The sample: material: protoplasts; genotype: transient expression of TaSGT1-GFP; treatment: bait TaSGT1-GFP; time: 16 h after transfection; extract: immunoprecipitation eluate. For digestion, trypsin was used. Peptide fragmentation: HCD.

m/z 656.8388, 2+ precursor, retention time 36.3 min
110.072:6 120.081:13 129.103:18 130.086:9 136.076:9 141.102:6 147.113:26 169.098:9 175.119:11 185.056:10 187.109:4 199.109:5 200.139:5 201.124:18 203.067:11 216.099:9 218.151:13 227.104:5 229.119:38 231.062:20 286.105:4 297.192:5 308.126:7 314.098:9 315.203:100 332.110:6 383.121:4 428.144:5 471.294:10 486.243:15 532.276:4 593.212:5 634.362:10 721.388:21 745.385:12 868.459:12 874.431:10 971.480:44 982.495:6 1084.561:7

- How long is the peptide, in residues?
  11 residues long.

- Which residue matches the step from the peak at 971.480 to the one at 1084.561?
  Spacing 113.081 -> leucine or isoleucine (L/I), residue mass 113.084.

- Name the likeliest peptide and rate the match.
  VELPENVEVER (prob. 99%)

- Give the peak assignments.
  175.119 y1 +R; 532.276 y4 +EVE; 745.385 y6 +NV; 874.431 y7 +E; 971.480 y8 +P; 486.243 y8(2+); 1084.561 y9 +L; 229.119 b2 +VE; 201.124 a2

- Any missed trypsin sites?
  No, none.

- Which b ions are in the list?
  b2.

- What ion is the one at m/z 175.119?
  m/z 175.119 is identified as y1, representing the last residue (R), charge 1+.

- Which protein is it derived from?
  SHSP domain-containing protein (LOC123104117, A0A3B6KII1), residues 209 to 219 (shared; other genes: 2).